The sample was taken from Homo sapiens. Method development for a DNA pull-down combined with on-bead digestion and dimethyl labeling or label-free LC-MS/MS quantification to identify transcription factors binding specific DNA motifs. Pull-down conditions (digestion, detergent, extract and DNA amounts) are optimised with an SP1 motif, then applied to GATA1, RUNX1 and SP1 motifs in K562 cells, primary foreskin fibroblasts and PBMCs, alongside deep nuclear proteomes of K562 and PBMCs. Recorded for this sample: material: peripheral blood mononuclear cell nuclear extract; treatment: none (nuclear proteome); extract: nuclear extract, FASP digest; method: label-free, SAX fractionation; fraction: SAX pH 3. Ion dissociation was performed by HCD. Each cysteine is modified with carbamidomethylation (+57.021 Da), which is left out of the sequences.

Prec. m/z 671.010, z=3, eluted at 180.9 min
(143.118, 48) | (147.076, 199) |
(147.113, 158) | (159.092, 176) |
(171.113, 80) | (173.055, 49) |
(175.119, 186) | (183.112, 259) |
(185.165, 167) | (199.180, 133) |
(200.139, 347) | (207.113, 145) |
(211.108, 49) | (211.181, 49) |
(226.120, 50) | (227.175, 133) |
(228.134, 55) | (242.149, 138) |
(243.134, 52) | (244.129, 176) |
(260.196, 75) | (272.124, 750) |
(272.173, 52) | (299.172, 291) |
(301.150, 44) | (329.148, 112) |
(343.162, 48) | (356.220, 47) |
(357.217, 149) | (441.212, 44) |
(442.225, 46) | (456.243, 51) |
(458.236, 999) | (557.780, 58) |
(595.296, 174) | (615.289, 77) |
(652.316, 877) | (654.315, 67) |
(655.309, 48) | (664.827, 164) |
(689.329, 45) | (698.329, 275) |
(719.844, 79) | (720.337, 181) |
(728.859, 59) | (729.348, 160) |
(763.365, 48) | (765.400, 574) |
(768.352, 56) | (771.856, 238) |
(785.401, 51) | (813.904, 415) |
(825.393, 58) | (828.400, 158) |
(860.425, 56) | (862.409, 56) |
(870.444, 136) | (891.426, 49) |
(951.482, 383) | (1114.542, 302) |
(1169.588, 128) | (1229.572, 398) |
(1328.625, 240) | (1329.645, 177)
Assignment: GDVIGLQVDYWLGHPGER
Chance of being right: 99%
Lower-ranked matches: nothing close
Share of listed intensity explained: 69%
Bonds covered: 14 of 17
Organism: Homo sapiens
Neutral mass: 2010.008 Da
Peak assignments:
(143.118, 48) int(IG-CO) | (147.076, 199) ? |
(147.113, 158) ? | (159.092, 176) Imm-W |
(171.113, 80) int(IG) | (173.055, 49) b(2) |
(175.119, 186) y(1) | (183.112, 259) ? |
(185.165, 167) ? | (199.180, 133) ? |
(200.139, 347) int(QV-CO) | (207.113, 145) ? |
(211.108, 49) ? | (211.181, 49) ? |
(226.120, 50) ? | (227.175, 133) ? |
(228.134, 55) int(QV) | (242.149, 138) int(LQ) |
(243.134, 52) ? | (244.129, 176) a(3) |
(260.196, 75) ? | (272.124, 750) b(3) |
(272.173, 52) ? | (299.172, 291) int(GLQ) |
(301.150, 44) ? | (329.148, 112) ? |
(343.162, 48) int(QVD) | (356.220, 47) ? |
(357.217, 149) ? | (441.212, 44) y(4)-NH3 |
(442.225, 46) b(5) | (456.243, 51) int(LQVD) |
(458.236, 999) y(4) | (557.780, 58) y(9)++ |
(595.296, 174) y(5) | (615.289, 77) y(10)++ |
(652.316, 877) y(6) | (654.315, 67) ? |
(655.309, 48) ? | (664.827, 164) y(11)++ |
(689.329, 45) ? | (698.329, 275) ? |
(719.844, 79) y(12)-H2O++ | (720.337, 181) y(12)-NH3++ |
(728.859, 59) y(12)++ | (729.348, 160) ? |
(763.365, 48) ? | (765.400, 574) y(7) |
(768.352, 56) ? | (771.856, 238) ? |
(785.401, 51) y(13)++ | (813.904, 415) y(14)++ |
(825.393, 58) ? | (828.400, 158) ? |
(860.425, 56) ? | (862.409, 56) ? |
(870.444, 136) y(15)++ | (891.426, 49) ? |
(951.482, 383) y(8) | (1114.542, 302) y(9) |
(1169.588, 128) ? | (1229.572, 398) y(10) |
(1328.625, 240) y(11) | (1329.645, 177) ?